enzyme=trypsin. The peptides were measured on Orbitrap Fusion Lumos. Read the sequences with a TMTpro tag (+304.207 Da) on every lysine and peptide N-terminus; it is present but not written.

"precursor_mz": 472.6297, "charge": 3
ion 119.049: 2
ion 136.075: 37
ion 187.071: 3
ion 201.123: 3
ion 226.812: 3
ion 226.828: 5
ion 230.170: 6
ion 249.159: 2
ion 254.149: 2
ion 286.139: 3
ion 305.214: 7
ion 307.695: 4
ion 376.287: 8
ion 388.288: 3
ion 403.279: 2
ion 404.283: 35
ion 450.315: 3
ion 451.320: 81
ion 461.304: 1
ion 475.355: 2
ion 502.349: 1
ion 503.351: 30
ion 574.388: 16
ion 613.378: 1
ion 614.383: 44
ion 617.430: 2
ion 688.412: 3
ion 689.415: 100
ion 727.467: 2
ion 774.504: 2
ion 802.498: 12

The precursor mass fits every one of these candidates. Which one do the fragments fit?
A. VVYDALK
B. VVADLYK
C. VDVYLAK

B fits best. Per candidate, the matched b and y ions number 3 for A, 9 for B and 2 for C.

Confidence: 0.99
Fragment assignments: 136.075 [Y immonium]; 187.071 [int AD]; 286.139 [int VAD]; 305.214 [whole tag]; 307.695 [y2²⁺]; 376.287 [a1]; 404.283 [b1]; 451.320 [y1]; 475.355 [a2]; 503.351 [b2]; 574.388 [b3]; 614.383 [y2]; 689.415 [b4]; 727.467 [y3]; 774.504 [a5]; 802.498 [b5]